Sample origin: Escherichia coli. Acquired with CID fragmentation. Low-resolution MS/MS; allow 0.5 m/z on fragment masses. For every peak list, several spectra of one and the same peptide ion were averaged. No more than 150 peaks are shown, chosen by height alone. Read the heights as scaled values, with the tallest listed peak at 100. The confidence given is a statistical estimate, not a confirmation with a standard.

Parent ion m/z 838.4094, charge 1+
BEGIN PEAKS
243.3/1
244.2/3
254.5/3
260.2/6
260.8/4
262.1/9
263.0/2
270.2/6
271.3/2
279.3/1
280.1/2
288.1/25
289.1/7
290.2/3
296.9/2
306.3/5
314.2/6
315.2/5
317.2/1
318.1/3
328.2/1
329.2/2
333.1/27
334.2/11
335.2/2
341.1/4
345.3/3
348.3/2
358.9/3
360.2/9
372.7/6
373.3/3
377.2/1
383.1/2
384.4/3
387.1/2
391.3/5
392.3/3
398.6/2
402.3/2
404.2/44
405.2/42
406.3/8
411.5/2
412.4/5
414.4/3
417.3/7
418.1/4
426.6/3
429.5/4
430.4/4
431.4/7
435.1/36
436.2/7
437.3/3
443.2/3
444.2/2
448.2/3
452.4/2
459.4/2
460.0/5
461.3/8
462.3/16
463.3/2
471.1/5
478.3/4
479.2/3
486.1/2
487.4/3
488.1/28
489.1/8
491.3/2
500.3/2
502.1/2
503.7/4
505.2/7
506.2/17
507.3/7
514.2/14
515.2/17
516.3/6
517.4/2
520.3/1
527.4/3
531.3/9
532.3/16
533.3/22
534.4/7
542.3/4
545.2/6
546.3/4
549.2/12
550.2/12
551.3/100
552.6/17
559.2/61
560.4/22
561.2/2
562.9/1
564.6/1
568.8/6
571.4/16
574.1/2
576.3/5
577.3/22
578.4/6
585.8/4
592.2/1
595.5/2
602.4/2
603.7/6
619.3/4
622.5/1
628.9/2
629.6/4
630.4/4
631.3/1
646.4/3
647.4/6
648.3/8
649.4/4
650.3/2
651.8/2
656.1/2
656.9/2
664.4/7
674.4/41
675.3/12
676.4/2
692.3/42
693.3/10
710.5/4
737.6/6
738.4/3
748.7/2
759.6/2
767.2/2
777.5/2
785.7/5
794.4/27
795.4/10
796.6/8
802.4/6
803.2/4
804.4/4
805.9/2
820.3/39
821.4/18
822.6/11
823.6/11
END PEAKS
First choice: TWFAADK
Reliability: confident
Runners-up: none close
PTMs: none
Calculated mass: 837.4021 Da
Cleavages seen: 5 of 6
Peak annotations: y5 551.3, b5-H2O 559.2, y4 404.2, b6 692.3, b6-H2O 674.4, precursor-H2O 820.3, b3 435.1, y3 333.1, b2 288.1, b5 577.3, y5-H2O 533.3, b4 506.2, a5 549.2, b6-H2O 13C 675.3, b6 13C 693.3, y2 262.1, b3 13C 436.2, y5-H2O 13C 534.4, b4 13C 507.3, b5 13C 578.4